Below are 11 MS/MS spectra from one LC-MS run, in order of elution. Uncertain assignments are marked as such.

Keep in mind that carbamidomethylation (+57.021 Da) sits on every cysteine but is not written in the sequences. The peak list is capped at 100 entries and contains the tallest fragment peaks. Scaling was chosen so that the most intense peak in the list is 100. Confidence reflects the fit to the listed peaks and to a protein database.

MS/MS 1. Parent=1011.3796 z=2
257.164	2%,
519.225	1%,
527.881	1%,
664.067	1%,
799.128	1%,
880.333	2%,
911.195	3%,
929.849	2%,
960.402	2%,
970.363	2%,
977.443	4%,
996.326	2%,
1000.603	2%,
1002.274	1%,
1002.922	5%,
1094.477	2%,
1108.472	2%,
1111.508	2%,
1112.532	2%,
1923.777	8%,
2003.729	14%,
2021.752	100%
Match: QKM(ox)DS(ph)DEDEKEGEEEK (0.60) or anything else (0.40)
Precursor neutral mass: 2020.745 Da
Peak assignments:
y8: 977.443
b2: 257.164
b4: 519.225
y8-NH3: 960.402
prec: 2021.752

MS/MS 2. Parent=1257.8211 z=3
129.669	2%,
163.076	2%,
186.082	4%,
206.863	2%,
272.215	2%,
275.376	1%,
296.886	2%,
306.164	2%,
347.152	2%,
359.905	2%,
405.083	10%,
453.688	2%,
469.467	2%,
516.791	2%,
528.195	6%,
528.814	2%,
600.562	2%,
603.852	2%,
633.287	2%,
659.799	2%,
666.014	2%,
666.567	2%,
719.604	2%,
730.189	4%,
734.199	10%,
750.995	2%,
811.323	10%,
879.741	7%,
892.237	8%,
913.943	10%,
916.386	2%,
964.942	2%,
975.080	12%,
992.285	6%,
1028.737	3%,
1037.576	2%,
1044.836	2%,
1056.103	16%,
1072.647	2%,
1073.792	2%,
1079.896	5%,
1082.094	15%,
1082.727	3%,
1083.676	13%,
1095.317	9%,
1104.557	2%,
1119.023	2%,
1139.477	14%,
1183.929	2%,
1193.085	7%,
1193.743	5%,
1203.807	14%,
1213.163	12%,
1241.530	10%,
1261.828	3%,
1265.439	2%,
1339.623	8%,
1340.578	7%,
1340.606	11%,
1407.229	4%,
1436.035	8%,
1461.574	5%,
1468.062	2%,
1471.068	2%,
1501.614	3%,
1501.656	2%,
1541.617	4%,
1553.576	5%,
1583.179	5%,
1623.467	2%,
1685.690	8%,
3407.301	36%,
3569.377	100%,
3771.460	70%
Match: unknown
Precursor neutral mass: 3770.441 Da

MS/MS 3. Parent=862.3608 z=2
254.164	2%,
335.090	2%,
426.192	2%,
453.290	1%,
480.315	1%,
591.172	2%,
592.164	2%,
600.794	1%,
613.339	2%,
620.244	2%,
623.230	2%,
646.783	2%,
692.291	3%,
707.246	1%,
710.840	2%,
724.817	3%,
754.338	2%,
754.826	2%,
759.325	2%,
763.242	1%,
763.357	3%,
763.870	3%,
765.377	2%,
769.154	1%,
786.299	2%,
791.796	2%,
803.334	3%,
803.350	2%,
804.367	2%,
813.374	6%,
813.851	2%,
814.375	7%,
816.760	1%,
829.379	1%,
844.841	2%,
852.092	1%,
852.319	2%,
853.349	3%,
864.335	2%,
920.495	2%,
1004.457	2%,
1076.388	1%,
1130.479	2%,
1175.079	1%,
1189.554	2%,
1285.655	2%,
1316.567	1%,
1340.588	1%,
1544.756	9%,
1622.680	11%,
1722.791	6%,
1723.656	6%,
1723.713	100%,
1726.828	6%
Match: unidentified
Precursor neutral mass: 1722.707 Da

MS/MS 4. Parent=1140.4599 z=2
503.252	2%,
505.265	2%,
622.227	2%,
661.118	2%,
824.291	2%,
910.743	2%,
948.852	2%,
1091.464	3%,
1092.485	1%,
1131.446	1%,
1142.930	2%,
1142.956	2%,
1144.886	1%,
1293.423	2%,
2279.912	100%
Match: SQS(ph)PAASDCSSSSSSASLPSSGR (0.40) or S(ph)QSPAASDCSSSSSSASLPSSGR (0.10) or anything else (0.50)
Precursor neutral mass: 2278.905 Da
Peak assignments (first sequence):
y5: 503.252
b6: 622.227
b8: 824.291
prec-H3PO4^2+: 1091.464
prec-H2O^2+: 1131.446
prec: 2279.912

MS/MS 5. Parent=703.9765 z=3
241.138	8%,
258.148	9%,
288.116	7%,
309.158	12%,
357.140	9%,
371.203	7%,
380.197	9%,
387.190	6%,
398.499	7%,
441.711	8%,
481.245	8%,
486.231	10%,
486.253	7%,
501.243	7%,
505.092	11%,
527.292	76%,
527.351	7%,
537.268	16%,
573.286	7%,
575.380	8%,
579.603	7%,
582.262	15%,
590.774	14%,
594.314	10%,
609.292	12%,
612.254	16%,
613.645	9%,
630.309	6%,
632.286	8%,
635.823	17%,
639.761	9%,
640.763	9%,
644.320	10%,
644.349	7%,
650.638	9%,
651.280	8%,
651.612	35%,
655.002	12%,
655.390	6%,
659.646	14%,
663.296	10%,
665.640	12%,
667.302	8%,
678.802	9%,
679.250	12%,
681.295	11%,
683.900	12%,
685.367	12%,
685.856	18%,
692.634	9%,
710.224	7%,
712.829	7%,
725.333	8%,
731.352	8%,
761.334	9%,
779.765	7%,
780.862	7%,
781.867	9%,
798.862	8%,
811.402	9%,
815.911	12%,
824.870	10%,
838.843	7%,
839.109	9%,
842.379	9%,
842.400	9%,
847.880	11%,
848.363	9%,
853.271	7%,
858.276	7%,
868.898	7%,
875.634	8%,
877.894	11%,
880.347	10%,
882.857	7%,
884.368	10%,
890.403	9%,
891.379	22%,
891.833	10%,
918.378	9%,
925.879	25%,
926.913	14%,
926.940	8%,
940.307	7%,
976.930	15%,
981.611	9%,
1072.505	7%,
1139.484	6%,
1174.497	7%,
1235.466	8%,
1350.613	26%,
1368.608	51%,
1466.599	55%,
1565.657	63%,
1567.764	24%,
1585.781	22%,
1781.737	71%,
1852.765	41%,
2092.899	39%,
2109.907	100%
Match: ASVASEVSTTS(ph)STS(ph)KPPTGR (0.15) or ASVASEVSTTS(ph)S(ph)TSKPPTGR (0.15) or ASVASEVSTTSS(ph)TS(ph)KPPTGR (0.10) or ASVASEVSTT(ph)S(ph)STSKPPTGR (0.10) or anything else (0.50)
Precursor neutral mass: 2108.908 Da
Peak assignments (first sequence):
y5: 527.292
y6: 655.390
y11^2+: 639.761
y13: 1466.599
y14: 1565.657
y16: 1781.737
y16^2+: 891.379
y17: 1852.765
b3: 258.148
b7: 644.320
b8: 731.352
y11-H3PO4^2+: 590.774
y13-H3PO4: 1368.608
y15-H3PO4^2+: 798.862
y15-H2O^2+: 838.843
y16-H3PO4^2+: 842.379
y16-NH3^2+: 882.857
y17-H3PO4^2+: 877.894
y17-NH3^2+: 918.378
b17-H2O^2+: 880.347
prec: 2109.907
int. VASE: 387.190

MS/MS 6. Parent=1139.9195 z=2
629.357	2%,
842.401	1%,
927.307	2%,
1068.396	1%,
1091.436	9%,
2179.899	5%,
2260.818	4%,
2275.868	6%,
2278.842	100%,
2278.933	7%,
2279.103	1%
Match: unidentified
Precursor neutral mass: 2277.824 Da

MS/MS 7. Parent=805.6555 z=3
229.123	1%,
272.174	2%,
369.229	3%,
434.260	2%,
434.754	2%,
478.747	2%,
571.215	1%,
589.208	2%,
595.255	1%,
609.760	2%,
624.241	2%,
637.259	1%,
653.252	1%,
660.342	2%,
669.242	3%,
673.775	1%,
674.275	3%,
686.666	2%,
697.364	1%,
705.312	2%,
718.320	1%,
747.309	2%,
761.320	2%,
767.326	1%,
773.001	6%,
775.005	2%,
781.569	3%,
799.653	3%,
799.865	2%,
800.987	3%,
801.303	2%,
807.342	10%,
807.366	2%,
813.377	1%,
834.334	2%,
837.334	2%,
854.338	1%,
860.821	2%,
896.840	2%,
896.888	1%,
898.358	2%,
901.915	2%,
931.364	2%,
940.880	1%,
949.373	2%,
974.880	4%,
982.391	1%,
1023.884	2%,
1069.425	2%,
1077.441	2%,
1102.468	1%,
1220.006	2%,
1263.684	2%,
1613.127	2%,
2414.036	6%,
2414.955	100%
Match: LHDFLAHS(ph)SEESEETSS(ph)PPR (0.20) or LHDFLAHSS(ph)EESEETSS(ph)PPR (0.20) or LHDFLAHS(ph)SEESEETS(ph)SPPR (0.15) or LHDFLAHSS(ph)EESEETS(ph)SPPR (0.10) or anything else (0.35)
Precursor neutral mass: 2413.945 Da
Peak assignments (first sequence):
y2: 272.174
y3: 369.229
y8: 982.391
y9: 1069.425
b6: 697.364
b11^2+: 673.775
b15^2+: 896.840
b17^2+: 1023.884
y19-H3PO4^2+: 1102.468
b14-H2O^2+: 837.334
b16-H2O^2+: 931.364
b17-H3PO4^2+: 974.880
prec-H3PO4^3+: 773.001
prec-H2O^3+: 799.653
prec: 2414.955

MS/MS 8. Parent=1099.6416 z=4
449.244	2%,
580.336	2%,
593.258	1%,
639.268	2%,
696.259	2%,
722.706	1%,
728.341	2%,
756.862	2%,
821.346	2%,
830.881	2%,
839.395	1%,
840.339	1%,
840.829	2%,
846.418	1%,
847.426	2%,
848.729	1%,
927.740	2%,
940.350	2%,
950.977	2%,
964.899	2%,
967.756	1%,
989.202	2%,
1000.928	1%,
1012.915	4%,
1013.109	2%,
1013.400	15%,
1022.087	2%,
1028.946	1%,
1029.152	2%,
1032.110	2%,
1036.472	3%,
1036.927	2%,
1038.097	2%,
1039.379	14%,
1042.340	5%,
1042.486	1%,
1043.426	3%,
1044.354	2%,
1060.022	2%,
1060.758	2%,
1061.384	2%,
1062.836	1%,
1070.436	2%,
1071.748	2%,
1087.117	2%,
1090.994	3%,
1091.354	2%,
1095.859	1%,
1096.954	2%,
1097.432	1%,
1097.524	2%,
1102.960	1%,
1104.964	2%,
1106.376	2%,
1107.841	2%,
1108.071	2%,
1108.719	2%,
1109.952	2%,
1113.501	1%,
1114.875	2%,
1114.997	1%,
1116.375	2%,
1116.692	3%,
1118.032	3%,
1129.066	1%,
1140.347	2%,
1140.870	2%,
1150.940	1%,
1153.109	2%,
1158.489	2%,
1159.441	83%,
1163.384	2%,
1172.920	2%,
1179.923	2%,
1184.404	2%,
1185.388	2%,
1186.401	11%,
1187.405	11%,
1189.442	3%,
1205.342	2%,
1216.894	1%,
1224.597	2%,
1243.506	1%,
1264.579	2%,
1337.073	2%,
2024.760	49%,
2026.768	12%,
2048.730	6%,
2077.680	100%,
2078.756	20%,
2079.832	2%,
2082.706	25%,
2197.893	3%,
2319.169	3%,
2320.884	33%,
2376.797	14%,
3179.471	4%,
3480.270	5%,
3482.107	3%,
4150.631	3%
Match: no confident match
Precursor neutral mass: 4394.537 Da

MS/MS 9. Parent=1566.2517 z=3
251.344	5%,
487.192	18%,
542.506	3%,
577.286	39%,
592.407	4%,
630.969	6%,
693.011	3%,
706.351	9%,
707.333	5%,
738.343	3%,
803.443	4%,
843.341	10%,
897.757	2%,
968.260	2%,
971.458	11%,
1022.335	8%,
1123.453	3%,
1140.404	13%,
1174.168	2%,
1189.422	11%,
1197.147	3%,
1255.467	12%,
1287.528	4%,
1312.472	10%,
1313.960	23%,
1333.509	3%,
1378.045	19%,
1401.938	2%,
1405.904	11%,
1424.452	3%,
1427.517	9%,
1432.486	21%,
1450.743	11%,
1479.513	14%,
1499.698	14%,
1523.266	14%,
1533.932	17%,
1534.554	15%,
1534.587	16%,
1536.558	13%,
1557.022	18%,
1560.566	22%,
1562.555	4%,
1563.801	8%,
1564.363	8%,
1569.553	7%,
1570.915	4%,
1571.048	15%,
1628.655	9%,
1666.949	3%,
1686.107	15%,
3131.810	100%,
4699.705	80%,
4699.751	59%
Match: VEEEPEEEPEETAEDTTEDTEQDEDEEMDVGT(ph)DEEEETAK (0.40) or VEEEPEEEPEETAEDTTEDTEQDEDEEMDVGTDEEEET(ph)AK (0.15) or anything else (0.45)
Precursor neutral mass: 4695.733 Da
Peak assignments (first sequence):
y5: 577.286
y22^2+: 1312.472
y24^2+: 1427.517
y29^2+: 1686.107
prec-NH3^3+: 1560.566

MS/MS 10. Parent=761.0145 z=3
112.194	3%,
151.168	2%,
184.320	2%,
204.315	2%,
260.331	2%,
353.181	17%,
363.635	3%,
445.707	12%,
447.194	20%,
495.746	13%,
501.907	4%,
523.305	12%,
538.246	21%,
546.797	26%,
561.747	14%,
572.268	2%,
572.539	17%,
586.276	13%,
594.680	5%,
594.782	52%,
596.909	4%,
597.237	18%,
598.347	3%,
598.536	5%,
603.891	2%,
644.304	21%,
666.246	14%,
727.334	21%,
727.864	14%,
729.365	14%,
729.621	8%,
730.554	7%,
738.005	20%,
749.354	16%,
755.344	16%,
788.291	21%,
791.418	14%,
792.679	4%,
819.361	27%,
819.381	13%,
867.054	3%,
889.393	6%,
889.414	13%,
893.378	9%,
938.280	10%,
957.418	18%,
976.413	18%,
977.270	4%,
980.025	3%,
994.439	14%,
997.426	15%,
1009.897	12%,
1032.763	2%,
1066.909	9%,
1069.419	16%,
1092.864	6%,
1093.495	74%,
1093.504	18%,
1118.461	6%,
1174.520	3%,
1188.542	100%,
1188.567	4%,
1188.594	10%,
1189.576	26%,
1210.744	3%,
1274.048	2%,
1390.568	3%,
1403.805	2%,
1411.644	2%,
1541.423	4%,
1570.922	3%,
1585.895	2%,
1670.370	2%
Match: RYWEEETVPTTAGAS(ph)PGPPR (0.90)
Organism: Homo sapiens
Precursor neutral mass: 2280.022 Da
Peak assignments:
y5: 523.305
y9: 889.393
y12: 1188.542
y13^2+: 644.304
b6: 893.378
b6^2+: 447.194
b8: 1093.495
y9-H3PO4: 791.418
b7-H2O: 976.413
b8-H2O^2+: 538.246
prec-NH3^3+: 755.344

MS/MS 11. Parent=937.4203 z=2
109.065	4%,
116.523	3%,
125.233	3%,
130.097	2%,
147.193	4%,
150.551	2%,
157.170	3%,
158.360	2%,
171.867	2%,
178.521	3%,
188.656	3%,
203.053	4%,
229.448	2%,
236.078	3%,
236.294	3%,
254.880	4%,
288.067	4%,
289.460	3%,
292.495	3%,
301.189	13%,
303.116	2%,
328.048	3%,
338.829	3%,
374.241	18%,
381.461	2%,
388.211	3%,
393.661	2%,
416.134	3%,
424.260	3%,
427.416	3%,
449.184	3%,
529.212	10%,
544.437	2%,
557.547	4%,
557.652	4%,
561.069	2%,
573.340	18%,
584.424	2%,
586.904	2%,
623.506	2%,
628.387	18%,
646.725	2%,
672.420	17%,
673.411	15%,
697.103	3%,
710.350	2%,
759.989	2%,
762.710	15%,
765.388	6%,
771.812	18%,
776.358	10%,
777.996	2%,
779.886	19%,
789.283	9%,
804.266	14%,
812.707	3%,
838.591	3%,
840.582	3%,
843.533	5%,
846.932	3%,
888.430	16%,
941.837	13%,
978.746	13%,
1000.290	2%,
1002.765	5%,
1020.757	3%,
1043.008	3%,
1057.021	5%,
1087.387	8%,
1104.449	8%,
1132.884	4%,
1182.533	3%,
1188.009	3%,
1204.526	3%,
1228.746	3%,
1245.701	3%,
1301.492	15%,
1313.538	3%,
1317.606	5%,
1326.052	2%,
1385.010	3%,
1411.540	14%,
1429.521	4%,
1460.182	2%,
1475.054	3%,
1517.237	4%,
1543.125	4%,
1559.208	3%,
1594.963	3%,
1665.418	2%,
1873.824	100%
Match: FALLQVDSGSGSDS(ph)EPGK (0.30) or FALLQVDS(ph)GSGSDSEPGK (0.20) or FALLQVDSGSGS(ph)DSEPGK (0.20) or FALLQVDSGS(ph)GSDSEPGK (0.15)
Organism: Homo sapiens
Precursor neutral mass: 1872.826 Da
Peak assignments (first sequence):
y3: 301.189
y11: 1087.387
y13: 1301.492
y14: 1429.521
y15^2+: 771.812
b5: 573.340
b6: 672.420
y12-H3PO4: 1104.449
y14-H2O: 1411.540
prec-H3PO4^2+: 888.430
prec: 1873.824

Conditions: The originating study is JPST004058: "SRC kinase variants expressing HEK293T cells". The biological material was derived from Homo sapiens. Sample conditions: strain: HEK293T; material: cell lysate; extract: TiO2 phosphopeptide enrichment; genotype: GFP only (control). Digestion enzyme: trypsin.